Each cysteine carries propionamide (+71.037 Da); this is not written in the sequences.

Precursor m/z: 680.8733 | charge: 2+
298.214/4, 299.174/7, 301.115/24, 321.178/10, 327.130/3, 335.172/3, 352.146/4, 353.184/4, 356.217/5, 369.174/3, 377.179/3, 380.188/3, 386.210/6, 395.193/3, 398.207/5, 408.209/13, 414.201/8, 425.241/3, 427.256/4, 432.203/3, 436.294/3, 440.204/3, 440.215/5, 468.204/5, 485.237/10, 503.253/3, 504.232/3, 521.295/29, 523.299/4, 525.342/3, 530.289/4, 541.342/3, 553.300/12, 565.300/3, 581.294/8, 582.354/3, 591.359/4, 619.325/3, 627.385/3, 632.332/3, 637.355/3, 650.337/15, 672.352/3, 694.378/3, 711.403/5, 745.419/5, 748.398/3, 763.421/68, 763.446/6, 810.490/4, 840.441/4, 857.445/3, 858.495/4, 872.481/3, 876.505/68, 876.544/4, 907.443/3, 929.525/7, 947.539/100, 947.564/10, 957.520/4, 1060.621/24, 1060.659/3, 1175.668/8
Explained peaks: 321.178 (y3); 408.209 (y4); 521.295 (y5); 650.337 (y6); 763.421 (y7); 876.505 (y8); 947.539 (y9); 1060.621 (y10); 301.115 (b3); 414.201 (b4); 485.237 (b5); 711.403 (b7); 840.441 (b8); 632.332 (y6-H2O); 745.419 (y7-H2O); 858.495 (y8-H2O); 929.525 (y9-H2O); 468.204 (b5-NH3); 581.294 (b6-NH3); 694.378 (b7-NH3); 672.352 (prec-NH3(2+)); 298.214 (internal IAL); 299.174 (internal ANI); 356.217 (internal LLE); 427.256 (internal ALLE)
Peptide call: DANIALLELSSSK
Confidence: near certain, 99%
Monoisotopic mass: 1359.7246 Da
Taxon: Homo sapiens
Observed mass: 1359.732 Da

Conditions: The sample is from Homo sapiens. Protease used: trypsin. Note that the instrument was timsTOF Pro.